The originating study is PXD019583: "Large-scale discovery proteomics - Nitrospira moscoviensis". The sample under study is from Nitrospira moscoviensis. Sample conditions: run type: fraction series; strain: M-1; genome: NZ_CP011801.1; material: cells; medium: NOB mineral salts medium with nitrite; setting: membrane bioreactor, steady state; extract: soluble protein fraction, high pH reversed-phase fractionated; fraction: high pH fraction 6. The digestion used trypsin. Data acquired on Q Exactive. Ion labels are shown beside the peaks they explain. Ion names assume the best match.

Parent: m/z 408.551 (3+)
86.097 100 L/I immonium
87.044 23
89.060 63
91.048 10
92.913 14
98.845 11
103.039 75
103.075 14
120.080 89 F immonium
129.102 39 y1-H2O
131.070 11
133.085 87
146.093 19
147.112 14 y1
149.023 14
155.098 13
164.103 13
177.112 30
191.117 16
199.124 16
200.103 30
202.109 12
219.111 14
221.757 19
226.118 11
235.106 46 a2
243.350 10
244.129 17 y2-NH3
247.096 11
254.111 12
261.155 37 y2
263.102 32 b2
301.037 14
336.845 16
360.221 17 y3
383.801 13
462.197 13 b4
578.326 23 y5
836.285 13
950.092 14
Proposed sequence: DFAQALAFVNK [99%]
Modifications: none
Cleavages seen: 6 of 10
Protein match: Putative pterin-4-alpha-carbinolamine dehydratase (NITMOv2_0037, A0A0K2G692)
Order taken from the database: D1-F2, A3-Q4, A5-L6, A7-F8